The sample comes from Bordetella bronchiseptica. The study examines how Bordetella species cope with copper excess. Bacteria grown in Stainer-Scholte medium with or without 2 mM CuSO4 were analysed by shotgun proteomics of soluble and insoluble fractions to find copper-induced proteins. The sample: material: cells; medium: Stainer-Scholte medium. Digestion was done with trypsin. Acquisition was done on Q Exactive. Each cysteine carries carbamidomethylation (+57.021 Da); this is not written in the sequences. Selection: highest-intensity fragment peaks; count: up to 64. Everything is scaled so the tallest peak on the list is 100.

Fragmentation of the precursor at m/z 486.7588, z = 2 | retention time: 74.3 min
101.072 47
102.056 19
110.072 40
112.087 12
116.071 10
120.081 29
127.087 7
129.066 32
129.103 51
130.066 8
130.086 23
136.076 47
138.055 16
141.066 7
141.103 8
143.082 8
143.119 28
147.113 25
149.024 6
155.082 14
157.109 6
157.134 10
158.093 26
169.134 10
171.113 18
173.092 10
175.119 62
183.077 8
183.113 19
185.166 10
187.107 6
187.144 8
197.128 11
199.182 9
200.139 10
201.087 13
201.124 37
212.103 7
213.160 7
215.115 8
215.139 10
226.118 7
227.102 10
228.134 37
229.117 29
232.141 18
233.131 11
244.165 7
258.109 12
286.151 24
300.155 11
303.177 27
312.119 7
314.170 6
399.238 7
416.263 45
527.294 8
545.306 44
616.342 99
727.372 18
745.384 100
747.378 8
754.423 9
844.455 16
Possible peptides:
1. GAVEAELAGR, firm
Modified residues: none
Monoisotopic mass: 971.5036 Da
Error: -0.6 ppm
Cleavages seen: 8 of 9
From protein: Phosphoglucosamine mutase (glmM, Q7WMD0)
Location: 404-413
Protein's organism: Bordetella bronchiseptica
Peak annotations:
101.072 47 a2
102.056 19 E immonium
110.072 40 ?
112.087 12 R-17 immonium
116.071 10 ?
120.081 29 ?
127.087 7 ?
129.066 32 b2
129.103 51 ?
130.066 8 ?
130.086 23 ?
136.076 47 ?
138.055 16 ?
141.066 7 ?
141.103 8 ?
143.082 8 ?
143.119 28 internal AV-28
147.113 25 ?
149.024 6 ?
155.082 14 ?
157.109 6 y1-18
157.134 10 ?
158.093 26 y1-17
169.134 10 ?
171.113 18 internal AV
173.092 10 internal EA-28
175.119 62 y1
183.077 8 internal EA-18
183.113 19 ?
185.166 10 ?
187.107 6 ?
187.144 8 ?
197.128 11 ?
199.182 9 ?
200.139 10 a3
201.087 13 internal EA
201.124 37 internal VE-28
212.103 7 ?
213.160 7 ?
215.115 8 y2-17
215.139 10 ?
226.118 7 ?
227.102 10 ?
228.134 37 b3
229.117 29 internal VE
232.141 18 y2
233.131 11 ?
244.165 7 ?
258.109 12 ?
286.151 24 y3-17
300.155 11 internal AVE
303.177 27 y3
312.119 7 ?
314.170 6 internal AEL
399.238 7 y4-17
416.263 45 y4
527.294 8 y5-18
545.306 44 y5
616.342 99 y6
727.372 18 y7-18
745.384 100 y7
747.378 8 ?
754.423 9 ?
844.455 16 y8